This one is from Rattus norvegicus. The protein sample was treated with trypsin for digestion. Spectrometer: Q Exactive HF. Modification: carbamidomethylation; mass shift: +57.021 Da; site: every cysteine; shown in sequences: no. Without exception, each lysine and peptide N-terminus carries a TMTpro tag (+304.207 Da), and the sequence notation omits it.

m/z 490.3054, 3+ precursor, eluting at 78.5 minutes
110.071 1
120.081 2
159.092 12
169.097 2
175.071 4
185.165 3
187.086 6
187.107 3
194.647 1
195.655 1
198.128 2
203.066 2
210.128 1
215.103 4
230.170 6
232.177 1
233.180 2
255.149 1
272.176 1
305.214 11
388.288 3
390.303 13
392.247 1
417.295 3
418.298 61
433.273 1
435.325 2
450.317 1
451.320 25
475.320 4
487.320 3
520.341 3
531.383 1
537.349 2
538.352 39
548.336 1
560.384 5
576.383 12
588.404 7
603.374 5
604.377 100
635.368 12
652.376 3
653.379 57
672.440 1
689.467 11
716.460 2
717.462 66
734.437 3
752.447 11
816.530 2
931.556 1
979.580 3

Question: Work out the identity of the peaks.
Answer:
mz,ion
159.092,W immonium
175.071,DS-28 internal
187.107,VD-28 internal
203.066,DS internal
215.103,VD internal
305.214,cleaved tag
390.303,a1
418.298,b1
433.273,y5^2
451.320,y1
520.341,y2-18
538.352,y2
576.383,a2
604.377,b2
635.368,y3-18
653.379,y3
689.467,a3
717.462,b3
734.437,y4-18
752.447,y4
816.530,b4
931.556,b5

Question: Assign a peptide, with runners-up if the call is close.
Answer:
1. IWLVDSK | near certain

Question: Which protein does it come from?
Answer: NADP-dependent malic enzyme (Me1, P13697), residues 331 to 337.

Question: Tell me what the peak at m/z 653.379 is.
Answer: m/z 653.379 represents y3, namely the last 3 residues (DSK), charge 1+.